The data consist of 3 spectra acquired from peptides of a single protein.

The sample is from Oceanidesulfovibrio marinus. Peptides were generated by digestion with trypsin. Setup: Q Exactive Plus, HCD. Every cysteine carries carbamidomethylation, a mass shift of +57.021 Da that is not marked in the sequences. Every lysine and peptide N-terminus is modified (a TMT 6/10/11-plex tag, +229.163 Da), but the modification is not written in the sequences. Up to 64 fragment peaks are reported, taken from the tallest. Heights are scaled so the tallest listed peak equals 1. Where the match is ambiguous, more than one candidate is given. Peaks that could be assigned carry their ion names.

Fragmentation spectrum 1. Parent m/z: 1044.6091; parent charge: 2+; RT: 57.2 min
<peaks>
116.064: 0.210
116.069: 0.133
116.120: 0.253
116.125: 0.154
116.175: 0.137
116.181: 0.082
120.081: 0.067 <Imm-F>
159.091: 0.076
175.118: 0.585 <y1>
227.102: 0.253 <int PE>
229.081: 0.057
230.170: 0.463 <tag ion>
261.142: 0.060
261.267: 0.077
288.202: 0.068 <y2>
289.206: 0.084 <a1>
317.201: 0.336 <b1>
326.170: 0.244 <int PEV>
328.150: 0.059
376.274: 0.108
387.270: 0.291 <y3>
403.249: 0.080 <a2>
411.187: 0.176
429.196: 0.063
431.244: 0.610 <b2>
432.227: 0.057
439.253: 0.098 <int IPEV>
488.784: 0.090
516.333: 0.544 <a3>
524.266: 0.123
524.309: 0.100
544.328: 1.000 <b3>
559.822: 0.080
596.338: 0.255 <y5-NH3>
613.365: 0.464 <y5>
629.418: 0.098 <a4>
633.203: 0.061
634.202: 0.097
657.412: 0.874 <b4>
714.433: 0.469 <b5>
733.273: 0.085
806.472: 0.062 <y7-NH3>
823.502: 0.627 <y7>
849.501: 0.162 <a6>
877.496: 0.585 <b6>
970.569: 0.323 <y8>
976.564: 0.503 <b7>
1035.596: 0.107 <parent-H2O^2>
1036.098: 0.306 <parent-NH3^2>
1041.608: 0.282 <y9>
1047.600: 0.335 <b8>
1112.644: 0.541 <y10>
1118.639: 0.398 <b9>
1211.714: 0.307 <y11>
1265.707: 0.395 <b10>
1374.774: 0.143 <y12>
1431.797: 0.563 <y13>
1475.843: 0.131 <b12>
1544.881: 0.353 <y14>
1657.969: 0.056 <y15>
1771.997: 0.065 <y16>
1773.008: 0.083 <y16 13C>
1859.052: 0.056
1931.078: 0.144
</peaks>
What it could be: {"SNILGYVAAFPIPEVIR": "confident, 99%"}

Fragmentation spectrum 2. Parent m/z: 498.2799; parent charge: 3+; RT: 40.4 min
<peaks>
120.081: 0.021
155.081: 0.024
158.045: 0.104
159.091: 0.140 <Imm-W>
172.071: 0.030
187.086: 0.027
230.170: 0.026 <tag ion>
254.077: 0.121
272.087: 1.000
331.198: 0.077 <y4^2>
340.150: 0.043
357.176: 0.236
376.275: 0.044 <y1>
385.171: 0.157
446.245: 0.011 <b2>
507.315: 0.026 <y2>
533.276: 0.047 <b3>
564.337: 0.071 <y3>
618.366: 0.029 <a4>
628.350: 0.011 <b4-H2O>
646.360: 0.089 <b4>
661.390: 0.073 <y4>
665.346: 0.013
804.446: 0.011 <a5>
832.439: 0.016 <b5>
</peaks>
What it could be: {"SESLWPGMK": "confident, 99%"}

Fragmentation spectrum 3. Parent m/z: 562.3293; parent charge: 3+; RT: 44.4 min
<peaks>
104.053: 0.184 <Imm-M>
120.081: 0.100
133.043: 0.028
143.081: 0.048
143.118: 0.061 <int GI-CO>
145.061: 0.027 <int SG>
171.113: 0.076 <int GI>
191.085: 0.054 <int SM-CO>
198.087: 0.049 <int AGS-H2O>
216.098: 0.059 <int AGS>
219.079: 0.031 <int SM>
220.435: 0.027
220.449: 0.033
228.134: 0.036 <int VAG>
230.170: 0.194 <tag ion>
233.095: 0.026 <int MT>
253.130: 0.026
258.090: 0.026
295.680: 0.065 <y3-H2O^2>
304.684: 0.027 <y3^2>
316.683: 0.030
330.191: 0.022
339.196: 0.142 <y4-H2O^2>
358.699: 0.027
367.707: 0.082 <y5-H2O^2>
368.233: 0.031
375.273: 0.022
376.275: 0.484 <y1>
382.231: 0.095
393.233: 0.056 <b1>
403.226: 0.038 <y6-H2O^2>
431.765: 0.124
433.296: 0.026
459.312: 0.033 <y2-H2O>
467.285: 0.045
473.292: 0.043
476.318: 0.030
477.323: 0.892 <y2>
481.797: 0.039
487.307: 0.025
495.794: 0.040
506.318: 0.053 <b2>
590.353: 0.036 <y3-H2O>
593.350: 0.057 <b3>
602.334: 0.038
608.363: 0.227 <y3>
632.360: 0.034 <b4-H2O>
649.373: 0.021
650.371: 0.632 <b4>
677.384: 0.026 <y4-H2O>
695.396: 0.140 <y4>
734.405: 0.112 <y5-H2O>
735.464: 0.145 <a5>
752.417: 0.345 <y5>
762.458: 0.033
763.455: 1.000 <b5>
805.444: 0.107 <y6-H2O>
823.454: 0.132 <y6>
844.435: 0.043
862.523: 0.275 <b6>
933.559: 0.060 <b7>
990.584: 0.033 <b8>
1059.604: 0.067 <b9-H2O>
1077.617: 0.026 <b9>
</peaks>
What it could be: {"YLSGIVAGSMTK": "confident, 99%"}

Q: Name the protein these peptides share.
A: BMP family ABC transporter substrate-binding protein (DQK91_01575, A0A6P1ZQ49).

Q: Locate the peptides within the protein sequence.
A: YLSGIVAGSMTK (137-148), SNILGYVAAFPIPEVIR (149-165), SESLWPGMK (273-281).

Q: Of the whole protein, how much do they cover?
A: Of the 356 residues in the protein, the peptides cover 38, or 11%.